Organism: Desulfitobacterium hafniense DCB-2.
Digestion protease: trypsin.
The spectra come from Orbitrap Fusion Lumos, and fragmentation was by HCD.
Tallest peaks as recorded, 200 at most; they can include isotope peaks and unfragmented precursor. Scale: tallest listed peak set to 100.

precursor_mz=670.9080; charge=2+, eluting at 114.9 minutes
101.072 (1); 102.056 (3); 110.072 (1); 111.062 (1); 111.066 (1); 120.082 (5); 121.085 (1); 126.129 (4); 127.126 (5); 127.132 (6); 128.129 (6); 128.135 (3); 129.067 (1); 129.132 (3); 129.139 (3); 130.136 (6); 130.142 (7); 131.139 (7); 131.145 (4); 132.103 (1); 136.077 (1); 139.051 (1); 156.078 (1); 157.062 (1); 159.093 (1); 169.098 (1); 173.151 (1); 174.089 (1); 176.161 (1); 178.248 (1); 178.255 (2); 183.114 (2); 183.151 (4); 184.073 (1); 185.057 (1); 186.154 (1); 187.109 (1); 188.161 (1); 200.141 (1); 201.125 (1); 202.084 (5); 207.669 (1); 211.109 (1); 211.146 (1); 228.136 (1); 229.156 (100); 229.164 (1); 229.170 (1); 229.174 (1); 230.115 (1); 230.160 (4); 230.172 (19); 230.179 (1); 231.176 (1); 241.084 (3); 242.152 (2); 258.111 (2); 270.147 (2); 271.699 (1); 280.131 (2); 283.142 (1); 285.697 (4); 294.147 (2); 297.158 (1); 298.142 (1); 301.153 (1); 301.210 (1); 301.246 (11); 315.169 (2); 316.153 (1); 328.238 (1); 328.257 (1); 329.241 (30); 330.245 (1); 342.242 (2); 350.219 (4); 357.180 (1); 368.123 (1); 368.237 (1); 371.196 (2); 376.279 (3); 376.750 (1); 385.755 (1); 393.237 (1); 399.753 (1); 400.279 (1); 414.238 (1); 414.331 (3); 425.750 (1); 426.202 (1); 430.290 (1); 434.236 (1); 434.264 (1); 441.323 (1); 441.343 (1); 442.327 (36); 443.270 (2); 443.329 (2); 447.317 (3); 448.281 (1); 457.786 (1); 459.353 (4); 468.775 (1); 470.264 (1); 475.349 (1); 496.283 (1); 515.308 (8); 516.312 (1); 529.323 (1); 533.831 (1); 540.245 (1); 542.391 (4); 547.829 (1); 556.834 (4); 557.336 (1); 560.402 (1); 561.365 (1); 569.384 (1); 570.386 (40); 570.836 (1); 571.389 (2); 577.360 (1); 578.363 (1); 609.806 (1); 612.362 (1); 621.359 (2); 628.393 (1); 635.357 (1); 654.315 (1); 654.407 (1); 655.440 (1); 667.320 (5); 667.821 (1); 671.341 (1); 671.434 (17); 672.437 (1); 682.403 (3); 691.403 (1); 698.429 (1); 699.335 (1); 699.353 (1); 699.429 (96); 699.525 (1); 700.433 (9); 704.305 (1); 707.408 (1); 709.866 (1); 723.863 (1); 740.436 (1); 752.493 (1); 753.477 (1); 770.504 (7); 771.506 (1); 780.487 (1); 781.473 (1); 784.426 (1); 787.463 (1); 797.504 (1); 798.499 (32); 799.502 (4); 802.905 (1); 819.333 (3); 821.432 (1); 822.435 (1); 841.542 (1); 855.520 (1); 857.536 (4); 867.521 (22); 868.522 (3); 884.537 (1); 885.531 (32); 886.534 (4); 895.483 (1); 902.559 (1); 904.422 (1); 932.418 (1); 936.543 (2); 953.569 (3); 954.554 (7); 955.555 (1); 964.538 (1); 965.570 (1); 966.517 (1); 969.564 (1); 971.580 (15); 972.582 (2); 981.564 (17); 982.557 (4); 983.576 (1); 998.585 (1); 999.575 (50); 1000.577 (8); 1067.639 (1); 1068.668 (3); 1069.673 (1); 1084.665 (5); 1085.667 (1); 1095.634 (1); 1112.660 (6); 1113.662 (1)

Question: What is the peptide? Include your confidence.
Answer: (tmt)-VIQEVSNLPL - near certain

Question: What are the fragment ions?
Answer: 132.103 is y1 | 229.156 is y2 | 342.242 is y3 | 329.241 is b1 | 442.327 is b2 | 570.386 is b3 | 699.429 is b4 | 798.499 is b5 | 885.531 is b6 | 999.575 is b7 | 1112.660 is b8 | 211.146 is y2-H2O | 682.403 is b4-NH3 | 780.487 is b5-H2O | 781.473 is b5-NH3 | 867.521 is b6-H2O | 981.564 is b7-H2O | 1095.634 is b8-NH3 | 301.246 is a1 | 414.331 is a2 | 542.391 is a3 | 671.434 is a4 | 770.504 is a5 | 857.536 is a6 | 971.580 is a7 | 1084.665 is a8 | 169.098 is int. VS-H2O | 174.089 is int. SN-CO | 184.073 is int. SN-H2O | 187.109 is int. VS | 200.141 is int. NL-CO | 202.084 is int. SN | 228.136 is int. NL | 230.115 is int. QE-CO | 242.152 is int. IQ | 258.111 is int. QE | 283.142 is int. VSN-H2O | 297.158 is int. SNL-H2O | 298.142 is int. EVS-H2O | 301.153 is int. VSN | 315.169 is int. SNL | 316.153 is int. EVS | 357.180 is int. QEV | 371.196 is int. IQE | 414.238 is int. VSNL | 470.264 is int. IQEV | 101.072 is Q immonium | 102.056 is E immonium | 230.172 is cleaved tag | 126.129 is reporter ion | 127.126 is reporter ion | 127.132 is reporter ion | 128.129 is reporter ion | 128.135 is reporter ion | 129.132 is reporter ion | 129.139 is reporter ion | 130.136 is reporter ion | 130.142 is reporter ion | 131.139 is reporter ion | 131.145 is reporter ion | 231.176 is cleaved tag isotope | 330.245 is b1 isotope | 443.329 is b2 isotope | 571.389 is b3 isotope | 672.437 is a4 isotope | 700.433 is b4 isotope | 771.506 is a5 isotope | 799.502 is b5 isotope | 868.522 is b6-H2O isotope | 886.534 is b6 isotope | 972.582 is a7 isotope | 1000.577 is b7 isotope | 1085.667 is a8 isotope | 1113.662 is b8 isotope

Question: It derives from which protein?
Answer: Dihydropteroate synthase DHPS (Dhaf_2792, B8FX97), residues 65 to 74.

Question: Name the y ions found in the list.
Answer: y1, y2 and y3.